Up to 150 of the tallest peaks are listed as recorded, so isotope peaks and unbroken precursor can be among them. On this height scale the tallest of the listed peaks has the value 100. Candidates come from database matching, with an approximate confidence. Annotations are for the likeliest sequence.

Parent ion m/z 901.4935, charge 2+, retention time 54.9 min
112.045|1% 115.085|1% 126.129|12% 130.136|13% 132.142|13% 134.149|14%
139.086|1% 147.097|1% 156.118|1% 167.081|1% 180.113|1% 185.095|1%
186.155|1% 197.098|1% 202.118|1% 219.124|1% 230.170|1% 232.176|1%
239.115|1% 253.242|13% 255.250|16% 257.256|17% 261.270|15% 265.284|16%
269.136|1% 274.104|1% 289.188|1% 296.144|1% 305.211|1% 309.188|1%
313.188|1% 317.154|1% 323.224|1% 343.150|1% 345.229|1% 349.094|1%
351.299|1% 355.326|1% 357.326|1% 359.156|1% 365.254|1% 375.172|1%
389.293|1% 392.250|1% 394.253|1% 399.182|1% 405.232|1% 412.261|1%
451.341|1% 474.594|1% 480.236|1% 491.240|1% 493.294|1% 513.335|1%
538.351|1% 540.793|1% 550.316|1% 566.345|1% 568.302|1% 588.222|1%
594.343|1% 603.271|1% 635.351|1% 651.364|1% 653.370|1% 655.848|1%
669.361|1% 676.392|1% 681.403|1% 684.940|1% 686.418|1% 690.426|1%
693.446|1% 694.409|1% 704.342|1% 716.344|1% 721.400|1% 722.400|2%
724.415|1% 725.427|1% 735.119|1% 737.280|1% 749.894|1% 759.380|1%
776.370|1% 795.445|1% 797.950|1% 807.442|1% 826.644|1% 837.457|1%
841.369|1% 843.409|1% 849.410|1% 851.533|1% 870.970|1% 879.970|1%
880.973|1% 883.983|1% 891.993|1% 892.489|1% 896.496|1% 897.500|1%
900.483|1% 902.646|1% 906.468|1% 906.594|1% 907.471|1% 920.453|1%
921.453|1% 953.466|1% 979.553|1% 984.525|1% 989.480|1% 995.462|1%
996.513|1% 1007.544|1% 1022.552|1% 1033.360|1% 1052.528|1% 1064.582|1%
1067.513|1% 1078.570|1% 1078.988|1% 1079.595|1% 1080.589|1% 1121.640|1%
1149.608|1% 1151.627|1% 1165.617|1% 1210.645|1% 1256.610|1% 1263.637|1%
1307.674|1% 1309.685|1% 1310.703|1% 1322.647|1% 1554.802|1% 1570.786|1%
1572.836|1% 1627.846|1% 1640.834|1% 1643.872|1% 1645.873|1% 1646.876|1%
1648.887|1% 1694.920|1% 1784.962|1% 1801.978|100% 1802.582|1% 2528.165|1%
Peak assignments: 538.351 y2+ +SK[TMTpro], 653.370 y3+ +D, 724.415 y4+ +A, 795.445 y5+ +A, 896.496 y6+ +T, 1080.589 y8+ +PS, 540.793 y8++, 1151.627 y9+ +A, 1309.685 y11+ +TG, 392.250 b1+ +[TMTpro]-S, 493.294 b2+ +T, 594.343 b3+ +T, 651.364 b4+ +G, 722.400 b5+ +A, 906.468 b7+ +PS, 1007.544 b8+ +T, 1078.570 b9+ +A, 1149.608 b10+ +A, 566.345 a3+, 694.409 a5+, 892.489 precursor-H2O++, 1801.978 precursor+, 126.129 reporter ion, 130.136 reporter ion, 132.142 reporter ion, 134.149 reporter ion, 907.471 b7+ isotope
Candidate sequences: {"[TMTpro]-STTGAPSTAADSK[TMTpro]": 0.90}
Formula: C63[13C]14H130N16[15N]4O28 | Mass error: +0.6 ppm | Matched intensity: 64% | Bond coverage: 10 of 12 | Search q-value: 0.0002

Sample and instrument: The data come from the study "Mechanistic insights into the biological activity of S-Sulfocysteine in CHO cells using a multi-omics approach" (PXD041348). Source organism: Cricetulus griseus. The sample: run type: fraction series; strain: CHO-K1 GS; material: cells; extract: tryptic peptides, high pH reversed-phase fraction; fraction: fraction 2. Proteins were subjected to digestion with trypsin. The instrument was timsTOF Pro.